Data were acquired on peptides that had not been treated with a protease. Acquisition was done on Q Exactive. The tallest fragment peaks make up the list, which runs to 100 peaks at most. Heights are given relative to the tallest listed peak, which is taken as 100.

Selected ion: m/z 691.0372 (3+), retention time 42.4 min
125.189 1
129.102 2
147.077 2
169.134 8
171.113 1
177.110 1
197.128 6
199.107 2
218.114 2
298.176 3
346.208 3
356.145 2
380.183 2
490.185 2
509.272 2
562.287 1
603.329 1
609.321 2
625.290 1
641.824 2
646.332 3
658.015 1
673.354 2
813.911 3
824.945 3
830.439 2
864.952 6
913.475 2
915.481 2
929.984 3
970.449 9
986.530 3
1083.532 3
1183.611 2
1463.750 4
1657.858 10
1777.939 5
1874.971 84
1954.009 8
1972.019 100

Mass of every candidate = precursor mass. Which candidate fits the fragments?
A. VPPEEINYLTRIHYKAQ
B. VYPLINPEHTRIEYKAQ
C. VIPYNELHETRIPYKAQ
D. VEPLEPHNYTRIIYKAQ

(A)
Matched b and y ions per candidate: 11 for A, 6 for B, 7 for C and 6 for D.

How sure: very strong
Labelled peaks: 1972.019 y16+, 1874.971 y15+, 1954.009 y16-H2O+, 169.134 a2+, 197.128 b2+, 1777.939 y14+, 986.530 y16++, 346.208 y3+, 646.332 y5+, 824.945 y13++, 147.077 y1+, 356.145 internal PEE, 509.272 y4+, 218.114 y2+, 658.015 y16+++